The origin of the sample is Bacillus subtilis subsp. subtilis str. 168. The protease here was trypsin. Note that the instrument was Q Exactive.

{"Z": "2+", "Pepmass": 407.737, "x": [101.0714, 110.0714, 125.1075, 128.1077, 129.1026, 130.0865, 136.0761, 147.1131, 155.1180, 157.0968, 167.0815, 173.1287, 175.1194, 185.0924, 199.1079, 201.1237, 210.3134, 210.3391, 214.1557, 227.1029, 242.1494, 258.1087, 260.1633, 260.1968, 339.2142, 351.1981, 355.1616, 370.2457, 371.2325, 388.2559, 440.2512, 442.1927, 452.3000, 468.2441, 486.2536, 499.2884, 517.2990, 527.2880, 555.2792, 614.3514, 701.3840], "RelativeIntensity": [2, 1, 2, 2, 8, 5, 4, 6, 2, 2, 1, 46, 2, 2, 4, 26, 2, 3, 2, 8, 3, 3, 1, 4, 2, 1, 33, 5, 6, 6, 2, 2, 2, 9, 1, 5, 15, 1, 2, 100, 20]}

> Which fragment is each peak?
y(1) 147.1131
y(2) 260.1968
y(3) 388.2559
y(4) 517.2990
y(5) 614.3514
y(6) 701.3840
y(6)++ 351.1981
b(2) 201.1237
b(5) 555.2792
y(1)-H2O 129.1026
y(1)-NH3 130.0865
y(3)-H2O 370.2457
y(3)-NH3 371.2325
y(4)-H2O 499.2884
a(2) 173.1287
int. SP-CO 157.0968
int. SP-H2O 167.0815
int. SP 185.0924
int. PE-CO 199.1079
int. QL-CO 214.1557
int. PE 227.1029
int. QL 242.1494
int. EQ 258.1087
int. PEQ 355.1616
int. SPEQ 442.1927
int. PEQL 468.2441
immonium Q 101.0714

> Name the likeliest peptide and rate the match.
1. ISPEQLK: 0.95

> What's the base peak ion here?
What appears at m/z 614.3514 is y(5), namely the last 5 residues (PEQLK), charge 1+.